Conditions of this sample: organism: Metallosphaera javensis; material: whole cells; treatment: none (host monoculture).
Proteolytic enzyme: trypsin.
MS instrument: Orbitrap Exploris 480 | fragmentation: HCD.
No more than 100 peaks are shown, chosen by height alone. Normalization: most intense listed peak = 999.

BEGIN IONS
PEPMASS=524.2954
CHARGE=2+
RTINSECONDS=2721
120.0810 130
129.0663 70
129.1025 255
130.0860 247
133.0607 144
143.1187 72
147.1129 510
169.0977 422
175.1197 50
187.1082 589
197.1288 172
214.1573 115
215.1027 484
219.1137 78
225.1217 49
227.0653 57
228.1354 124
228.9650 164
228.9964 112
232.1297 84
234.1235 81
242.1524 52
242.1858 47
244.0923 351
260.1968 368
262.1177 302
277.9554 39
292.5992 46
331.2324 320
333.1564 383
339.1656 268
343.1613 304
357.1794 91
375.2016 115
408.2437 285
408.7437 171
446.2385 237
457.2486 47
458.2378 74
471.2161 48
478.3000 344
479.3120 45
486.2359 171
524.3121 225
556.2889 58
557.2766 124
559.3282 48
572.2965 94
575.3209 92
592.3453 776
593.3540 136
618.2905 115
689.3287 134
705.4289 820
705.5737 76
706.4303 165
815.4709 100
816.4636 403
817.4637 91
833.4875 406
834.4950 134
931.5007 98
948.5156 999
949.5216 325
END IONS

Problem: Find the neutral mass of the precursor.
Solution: It is 1046.576 Da, since (m/z − 1.00728) × 2 gives that value.

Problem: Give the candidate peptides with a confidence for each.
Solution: VDQINFALK
Est. probability: 99%

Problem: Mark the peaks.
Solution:
imm F	120.0810
y1-H2O	129.1025
y1-NH3	130.0860
y1	147.1129
a2	187.1082
b2	215.1027
int. FA	219.1137
int. IN	228.1354
int. NF-CO	234.1235
y2-H2O	242.1858
int. DQ	244.0923
y2	260.1968
int. NF	262.1177
y3	331.2324
int. NFA	333.1564
b3	343.1613
int. DQI	357.1794
int. INF	375.2016
int. INFA	446.2385
int. DQIN	471.2161
y4	478.3000
y5-NH3	575.3209
y5	592.3453
y5 isotope	593.3540
y6	705.4289
y6 isotope	706.4303
y7-NH3	816.4636
y7-NH3 isotope	817.4637
y7	833.4875
y7 isotope	834.4950
y8	948.5156
y8 isotope	949.5216